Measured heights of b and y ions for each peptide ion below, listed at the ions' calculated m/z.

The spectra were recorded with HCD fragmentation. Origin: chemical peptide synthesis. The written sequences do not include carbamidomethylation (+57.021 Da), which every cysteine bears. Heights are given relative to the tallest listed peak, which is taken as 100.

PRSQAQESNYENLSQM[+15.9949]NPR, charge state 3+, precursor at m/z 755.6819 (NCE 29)
175.12, 5 y1
254.16, 6 b2
272.17, 25 y2
334.68, 6 b6^2+
374.67, 9 y6^2+
386.21, 17 y3
399.20, 9 b7^2+
442.71, 4 b8^2+
469.25, 14 b4
488.24, 4 y8^2+
499.74, 21 b9^2+
533.25, 18 y4
540.29, 10 b5
581.27, 23 b10^2+
634.29, 3 y10^2+
645.79, 27 b11^2+
661.31, 27 y5
668.35, 22 b6
702.81, 37 b12^2+
748.34, 100 y6
759.35, 30 b13^2+
797.39, 24 b7
802.87, 4 b14^2+
861.42, 21 y7
884.42, 15 b8
940.42, 5 b16^2+
975.47, 42 y8
998.47, 26 b9
1104.51, 24 y9
1161.53, 9 b10
1290.57, 8 b11

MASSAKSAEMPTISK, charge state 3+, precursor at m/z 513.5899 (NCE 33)
147.11, 22 y1
203.08, 57 b2
234.14, 72 y2
273.17, 23 y5^2+
290.12, 8 b3
338.69, 2 y6^2+
347.23, 22 y3
432.20, 2 b9^2+
448.19, 2 b5
448.28, 12 y4
545.33, 100 y5
546.29, 21 y10^2+
576.28, 3 b6
581.81, 12 y11^2+
625.33, 20 y12^2+
663.31, 3 b7
668.84, 95 y13^2+
676.37, 28 y6
704.36, 87 y14^2+
734.35, 3 b8
805.41, 16 y7
863.39, 29 b9
876.45, 24 y8
963.48, 66 y9
994.43, 2 b10
1091.58, 9 y10
1162.61, 2 y11
1192.53, 1 b12
1249.65, 1 y12

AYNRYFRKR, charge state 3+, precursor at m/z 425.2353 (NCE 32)
175.12, 100 y1
230.16, 4 y3^2+
235.11, 15 b2
303.21, 23 y2
303.70, 7 y4^2+
385.23, 16 y5^2+
486.25, 17 b7^2+
505.25, 14 b4
520.30, 16 y7^2+
550.29, 79 b8^2+
601.83, 26 y8^2+
668.32, 5 b5
769.45, 4 y5
815.38, 4 b6

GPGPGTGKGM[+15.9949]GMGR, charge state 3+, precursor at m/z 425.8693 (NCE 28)
155.08, 32 b2
175.12, 2 y1
212.10, 15 b3
232.14, 2 y2
284.12, 1 y5^2+
309.16, 2 b4
312.63, 1 y6^2+
363.18, 1 y3
366.18, 2 b5
376.68, 2 y7^2+
405.19, 9 y8^2+
420.20, 36 y4
455.72, 11 y9^2+
457.21, 1 b11^2+
484.23, 31 y10^2+
524.25, 3 b7
532.75, 48 y11^2+
561.26, 100 y12^2+
567.24, 2 y5
609.79, 1 y13^2+
624.26, 11 y6
752.35, 1 y7
809.38, 4 y8
910.42, 1 y9
967.44, 2 y10

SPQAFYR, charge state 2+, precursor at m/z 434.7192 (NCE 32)
175.12, 19 y1
185.09, 20 b2
313.15, 6 b3
338.18, 16 y2
342.68, 1 y5^2+
384.19, 2 b4
391.20, 45 y6^2+
485.25, 33 y3
556.29, 100 y4
684.35, 95 y5
694.32, 2 b6
781.40, 6 y6

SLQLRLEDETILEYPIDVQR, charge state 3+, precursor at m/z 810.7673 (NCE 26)
175.12, 5 y1
201.12, 2 b2
303.18, 1 y2
329.18, 1 b3
364.21, 25 y6^2+
402.25, 6 y3
445.74, 16 y7^2+
517.27, 8 y4
542.79, 2 b9^2+
566.80, 4 y9^2+
593.31, 21 b10^2+
598.37, 2 b5
630.36, 6 y5
649.85, 14 b11^2+
706.39, 15 b12^2+
727.41, 100 y6
770.91, 12 b13^2+
840.49, 6 b7
890.47, 47 y7
955.52, 5 b8
1019.52, 38 y8
1084.56, 5 b9
1132.60, 19 y9
1185.61, 24 b10
1298.70, 23 b11
1411.78, 2 b12
1540.82, 6 b13

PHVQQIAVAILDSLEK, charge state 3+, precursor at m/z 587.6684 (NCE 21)
147.11, 7 y1
276.16, 2 y2
295.66, 9 b5^2+
296.15, 4 y5^2+
352.20, 30 b6^2+
352.69, 13 y6^2+
387.72, 87 b7^2+
389.24, 2 y3
409.24, 21 y7^2+
437.25, 87 b8^2+
444.76, 11 y8^2+
472.77, 100 b9^2+
476.27, 9 y4
494.29, 20 y9^2+
529.31, 33 b10^2+
529.81, 24 y10^2+
585.85, 14 b11^2+
586.35, 7 y11^2+
590.30, 21 b5
591.30, 61 y5
643.37, 3 b12^2+
650.38, 3 y12^2+
686.88, 3 b13^2+
703.39, 20 b6
704.38, 100 y6
774.43, 75 b7
807.95, 7 b15^2+
817.47, 67 y7
873.49, 30 b8
888.50, 75 y8
944.53, 39 b9
987.57, 41 y9
1057.62, 5 b10
1058.61, 16 y10

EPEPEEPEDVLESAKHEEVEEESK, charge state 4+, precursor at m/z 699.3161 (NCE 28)
147.11, 3 y1
182.10, 2 y3^2+
227.10, 28 b2
234.14, 15 y2
356.15, 31 b3
363.19, 2 y3
492.23, 4 y4
548.60, 11 y14^3+
558.25, 8 y9^2+
581.62, 4 y15^3+
582.24, 4 b5
606.28, 18 b16^3+
619.96, 2 y16^3+
621.27, 5 y5
622.29, 4 y10^2+
657.81, 3 y11^2+
695.33, 100 y18^3+
701.33, 23 y12^2+
711.28, 9 b6
720.34, 5 y6
738.34, 8 y19^3+
765.85, 38 y13^2+
781.36, 3 y20^3+
811.36, 2 b21^3+
813.71, 95 y21^3+
822.39, 41 y14^2+
849.38, 5 y7
871.93, 10 y15^2+
929.44, 12 y16^2+
937.38, 3 b8
978.43, 4 y8
993.96, 3 y17^2+
1042.49, 21 y18^2+
1052.41, 10 b9
1107.01, 5 y19^2+
1115.49, 5 y9
1151.47, 6 b10

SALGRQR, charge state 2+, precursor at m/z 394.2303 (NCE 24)
159.08, 91 b2
175.12, 100 y1
243.15, 14 b5^2+
258.65, 14 y4^2+
272.16, 13 b3
303.18, 14 y2
315.20, 39 y5^2+
350.71, 21 y6^2+
485.28, 57 b5
516.30, 18 y4
613.34, 46 b6
629.38, 14 y5